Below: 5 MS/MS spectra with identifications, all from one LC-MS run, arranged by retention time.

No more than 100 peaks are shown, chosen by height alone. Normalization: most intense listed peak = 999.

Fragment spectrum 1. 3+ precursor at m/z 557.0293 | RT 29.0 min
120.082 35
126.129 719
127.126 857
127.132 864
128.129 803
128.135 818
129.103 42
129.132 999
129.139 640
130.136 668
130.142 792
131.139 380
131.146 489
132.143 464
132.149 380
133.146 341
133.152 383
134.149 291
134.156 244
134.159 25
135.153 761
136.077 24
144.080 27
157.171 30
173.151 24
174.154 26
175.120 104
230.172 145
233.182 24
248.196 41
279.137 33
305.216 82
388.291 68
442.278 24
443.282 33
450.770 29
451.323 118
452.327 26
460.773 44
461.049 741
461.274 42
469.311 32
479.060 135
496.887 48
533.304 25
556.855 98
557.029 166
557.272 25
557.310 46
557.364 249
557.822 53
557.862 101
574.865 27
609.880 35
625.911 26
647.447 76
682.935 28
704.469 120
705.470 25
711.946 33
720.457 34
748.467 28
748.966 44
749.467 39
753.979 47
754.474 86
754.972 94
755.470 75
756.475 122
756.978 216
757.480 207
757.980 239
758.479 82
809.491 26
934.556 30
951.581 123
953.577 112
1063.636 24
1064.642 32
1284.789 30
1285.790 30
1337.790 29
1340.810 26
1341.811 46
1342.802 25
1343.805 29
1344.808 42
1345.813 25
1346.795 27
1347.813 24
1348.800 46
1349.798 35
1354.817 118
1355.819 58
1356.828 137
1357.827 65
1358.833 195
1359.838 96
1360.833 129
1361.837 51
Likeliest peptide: [TMTpro]-NNK[TMTpro]GPVK[TMTpro]
Conf.: 90%
Alternatives: -
Calculated mass: 1668.0504 Da; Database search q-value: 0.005; Order not fixed by the main ion series: P5-V6
Labelled peaks: 129.13 reporter ion, 127.13 reporter ion, 127.13 reporter ion, 128.14 reporter ion, 128.13 reporter ion, 130.14 reporter ion, 135.15 reporter ion, 126.13 reporter ion, 130.14 reporter ion, 129.14 reporter ion, 131.15 reporter ion, 132.14 reporter ion, 133.15 reporter ion, 132.15 reporter ion, 131.14 reporter ion, 133.15 reporter ion, 134.15 reporter ion, 557.36 parent³⁺ 13C, 134.16 reporter ion, 557.03 parent³⁺, 704.47 y4, 451.32 y1, 305.22 tag ion, 647.45 y3, 609.88 b6²⁺, 625.91 y6²⁺, 452.33 y1 13C, 134.16 reporter ion, 705.47 y4 13C, 533.30 b2

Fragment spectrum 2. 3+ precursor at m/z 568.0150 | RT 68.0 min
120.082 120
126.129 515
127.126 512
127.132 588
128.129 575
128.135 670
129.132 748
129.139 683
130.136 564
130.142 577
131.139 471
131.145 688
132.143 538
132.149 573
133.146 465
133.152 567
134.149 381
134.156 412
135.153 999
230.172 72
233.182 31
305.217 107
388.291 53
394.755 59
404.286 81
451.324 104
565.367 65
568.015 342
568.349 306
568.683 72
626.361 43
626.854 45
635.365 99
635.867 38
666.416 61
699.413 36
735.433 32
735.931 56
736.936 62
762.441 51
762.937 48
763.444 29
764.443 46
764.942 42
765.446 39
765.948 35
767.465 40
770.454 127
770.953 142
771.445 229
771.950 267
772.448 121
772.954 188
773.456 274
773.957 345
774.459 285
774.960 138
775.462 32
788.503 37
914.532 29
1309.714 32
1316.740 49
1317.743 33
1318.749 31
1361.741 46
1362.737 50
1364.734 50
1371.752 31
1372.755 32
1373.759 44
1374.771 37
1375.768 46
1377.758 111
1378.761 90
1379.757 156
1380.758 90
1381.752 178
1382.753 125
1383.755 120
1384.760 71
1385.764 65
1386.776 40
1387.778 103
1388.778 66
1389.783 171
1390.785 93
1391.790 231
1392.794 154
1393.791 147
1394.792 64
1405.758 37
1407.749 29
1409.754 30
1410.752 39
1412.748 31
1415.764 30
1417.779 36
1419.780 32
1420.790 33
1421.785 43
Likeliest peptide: [TMTpro]-VIRDFTTNK[TMTpro]
Conf.: 90%
Alternatives: -
Calculated mass: 1701.0070 Da; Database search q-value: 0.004; Order not fixed by the main ion series: I2-D4
Labelled peaks: 135.15 reporter ion, 129.13 reporter ion, 131.15 reporter ion, 129.14 reporter ion, 128.14 reporter ion, 127.13 reporter ion, 130.14 reporter ion, 128.13 reporter ion, 132.15 reporter ion, 133.15 reporter ion, 130.14 reporter ion, 132.14 reporter ion, 126.13 reporter ion, 127.13 reporter ion, 131.14 reporter ion, 133.15 reporter ion, 134.16 reporter ion, 134.15 reporter ion, 568.02 parent³⁺, 568.35 parent³⁺ 13C, 120.08 F immonium, 305.22 tag ion, 451.32 y1, 404.29 b1, 568.68 parent³⁺ 13C2, 565.37 y2, 666.42 y3, 394.76 b4²⁺, 626.36 b8²⁺, 767.47 y4, 788.50 b4, 914.53 y5

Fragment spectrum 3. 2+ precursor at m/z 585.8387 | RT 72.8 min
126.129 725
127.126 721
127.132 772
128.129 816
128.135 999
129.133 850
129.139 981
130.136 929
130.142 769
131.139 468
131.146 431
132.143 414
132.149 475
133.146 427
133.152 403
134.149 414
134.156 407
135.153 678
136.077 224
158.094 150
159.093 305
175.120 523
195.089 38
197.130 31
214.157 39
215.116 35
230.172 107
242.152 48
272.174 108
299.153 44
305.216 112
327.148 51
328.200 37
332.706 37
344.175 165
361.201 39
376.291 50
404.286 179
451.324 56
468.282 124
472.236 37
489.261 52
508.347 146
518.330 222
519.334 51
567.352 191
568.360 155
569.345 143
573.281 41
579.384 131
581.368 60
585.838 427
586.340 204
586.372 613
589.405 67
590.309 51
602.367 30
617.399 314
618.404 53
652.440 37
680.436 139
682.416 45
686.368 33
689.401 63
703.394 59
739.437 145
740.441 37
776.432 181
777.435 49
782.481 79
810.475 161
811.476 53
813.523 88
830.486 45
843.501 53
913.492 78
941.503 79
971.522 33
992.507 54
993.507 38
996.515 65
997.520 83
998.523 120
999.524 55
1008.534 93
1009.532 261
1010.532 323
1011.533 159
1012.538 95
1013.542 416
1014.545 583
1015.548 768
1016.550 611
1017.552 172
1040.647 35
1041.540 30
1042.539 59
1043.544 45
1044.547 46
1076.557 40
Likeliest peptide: [TMTpro]-YLTGAWR
Conf.: 99%
Alternatives: -
Calculated mass: 1169.6518 Da; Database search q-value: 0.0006; Order not fixed by the main ion series: none
Labelled peaks: 128.14 reporter ion, 129.14 reporter ion, 130.14 reporter ion, 129.13 reporter ion, 128.13 reporter ion, 127.13 reporter ion, 130.14 reporter ion, 126.13 reporter ion, 127.13 reporter ion, 135.15 reporter ion, 175.12 y1, 132.15 reporter ion, 131.14 reporter ion, 131.15 reporter ion, 585.84 parent²⁺, 133.15 reporter ion, 134.15 reporter ion, 132.14 reporter ion, 134.16 reporter ion, 133.15 reporter ion, 159.09 W immonium, 136.08 Y immonium, 586.34 parent²⁺ 13C, 344.18 y2-NH3, 810.48 b5, 158.09 y1-NH3, 739.44 b4, 468.28 b1, 305.22 tag ion, 782.48 a5, 581.37 b2, 703.39 y6, 811.48 b5 13C, 489.26 y4, 590.31 y5, 682.42 b3, 573.28 y5-NH3, 361.20 y2, 740.44 b4 13C, 472.24 y4-NH3, 686.37 y6-NH3

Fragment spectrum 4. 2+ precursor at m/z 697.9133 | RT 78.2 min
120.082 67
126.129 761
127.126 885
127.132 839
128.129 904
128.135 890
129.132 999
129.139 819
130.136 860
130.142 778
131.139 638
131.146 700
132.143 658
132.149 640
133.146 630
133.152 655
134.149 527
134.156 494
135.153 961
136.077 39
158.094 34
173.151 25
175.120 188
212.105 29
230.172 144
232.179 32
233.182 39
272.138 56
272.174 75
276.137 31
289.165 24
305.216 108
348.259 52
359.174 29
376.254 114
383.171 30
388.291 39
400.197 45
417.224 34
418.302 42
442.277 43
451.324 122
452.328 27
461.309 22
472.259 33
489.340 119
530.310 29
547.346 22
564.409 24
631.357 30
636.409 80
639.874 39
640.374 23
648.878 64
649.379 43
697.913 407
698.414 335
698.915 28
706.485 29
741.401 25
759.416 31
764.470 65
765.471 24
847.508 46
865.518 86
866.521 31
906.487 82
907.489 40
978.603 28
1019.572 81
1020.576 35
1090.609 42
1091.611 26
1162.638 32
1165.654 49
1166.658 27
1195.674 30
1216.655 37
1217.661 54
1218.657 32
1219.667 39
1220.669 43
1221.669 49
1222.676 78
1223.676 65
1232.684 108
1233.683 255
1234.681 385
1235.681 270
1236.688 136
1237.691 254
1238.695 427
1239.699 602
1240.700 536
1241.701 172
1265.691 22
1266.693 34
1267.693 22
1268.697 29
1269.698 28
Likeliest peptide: [TMTpro]-AIFQTIQNR
Conf.: 99%
Alternatives: -
Calculated mass: 1393.8002 Da; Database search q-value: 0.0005; Order not fixed by the main ion series: none
Labelled peaks: 129.13 reporter ion, 135.15 reporter ion, 128.13 reporter ion, 128.14 reporter ion, 127.13 reporter ion, 130.14 reporter ion, 127.13 reporter ion, 129.14 reporter ion, 130.14 reporter ion, 126.13 reporter ion, 131.15 reporter ion, 132.14 reporter ion, 133.15 reporter ion, 132.15 reporter ion, 131.14 reporter ion, 133.15 reporter ion, 134.15 reporter ion, 134.16 reporter ion, 697.91 parent²⁺, 698.41 parent²⁺ 13C, 175.12 y1, 489.34 b2, 376.25 b1, 305.22 tag ion, 865.52 b5, 906.49 y7, 1019.57 y8, 636.41 b3, 120.08 F immonium, 764.47 b4, 272.14 y2-NH3, 348.26 a1, 847.51 b5-H2O, 400.20 y3-NH3, 907.49 y7 13C, 1020.58 y8 13C, 158.09 y1-NH3, 417.22 y3, 759.42 y6, 866.52 b5 13C, 631.36 y5, 530.31 y4, 978.60 b6, 698.92 parent²⁺ 13C2, 741.40 y6-H2O, 765.47 b4 13C, 289.17 y2

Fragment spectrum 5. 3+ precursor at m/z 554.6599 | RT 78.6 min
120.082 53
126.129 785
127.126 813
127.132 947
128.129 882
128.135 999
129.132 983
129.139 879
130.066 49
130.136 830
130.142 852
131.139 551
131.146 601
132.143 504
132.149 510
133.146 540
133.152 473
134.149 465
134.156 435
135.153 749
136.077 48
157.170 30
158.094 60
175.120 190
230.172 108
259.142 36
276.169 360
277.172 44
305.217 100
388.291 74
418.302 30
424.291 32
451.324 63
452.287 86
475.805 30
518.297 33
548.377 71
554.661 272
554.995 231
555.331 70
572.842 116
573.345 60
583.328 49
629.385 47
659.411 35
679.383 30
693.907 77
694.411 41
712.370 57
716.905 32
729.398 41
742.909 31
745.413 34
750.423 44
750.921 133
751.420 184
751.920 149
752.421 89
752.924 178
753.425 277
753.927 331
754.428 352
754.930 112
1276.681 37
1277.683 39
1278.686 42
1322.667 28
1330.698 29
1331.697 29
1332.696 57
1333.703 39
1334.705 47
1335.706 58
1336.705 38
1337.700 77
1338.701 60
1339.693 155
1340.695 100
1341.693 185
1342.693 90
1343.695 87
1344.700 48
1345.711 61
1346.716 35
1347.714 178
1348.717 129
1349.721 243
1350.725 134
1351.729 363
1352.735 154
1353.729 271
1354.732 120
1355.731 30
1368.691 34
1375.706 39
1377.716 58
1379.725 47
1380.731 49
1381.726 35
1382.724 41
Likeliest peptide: [TMTpro]-FMEK[TMTpro]LETR
Conf.: 99%
Alternatives: -
Calculated mass: 1660.9468 Da; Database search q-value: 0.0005; Order not fixed by the main ion series: none
Labelled peaks: 128.14 reporter ion, 129.13 reporter ion, 127.13 reporter ion, 128.13 reporter ion, 129.14 reporter ion, 130.14 reporter ion, 130.14 reporter ion, 127.13 reporter ion, 126.13 reporter ion, 135.15 reporter ion, 131.15 reporter ion, 131.14 reporter ion, 133.15 reporter ion, 132.15 reporter ion, 132.14 reporter ion, 133.15 reporter ion, 134.15 reporter ion, 134.16 reporter ion, 276.17 y2, 554.66 parent³⁺, 555.00 parent³⁺ 13C, 175.12 y1, 572.84 b4²⁺, 305.22 tag ion, 452.29 b1, 693.91 b6²⁺, 555.33 parent³⁺ 13C2, 158.09 y1-NH3, 573.35 b4²⁺ 13C, 712.37 b3, 120.08 F immonium, 583.33 b2, 629.39 b5²⁺, 277.17 y2 13C, 694.41 b6²⁺ 13C, 259.14 y2-NH3, 518.30 y4, 424.29 a1, 475.81 y5²⁺

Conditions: The sample originates from Mus musculus. Recorded for this sample: run type: fraction series; material: neocortex; fraction: basic pH fraction 20. The proteins had been digested by trypsin. Note that the data were acquired on Orbitrap Exploris 480 with HCD fragmentation.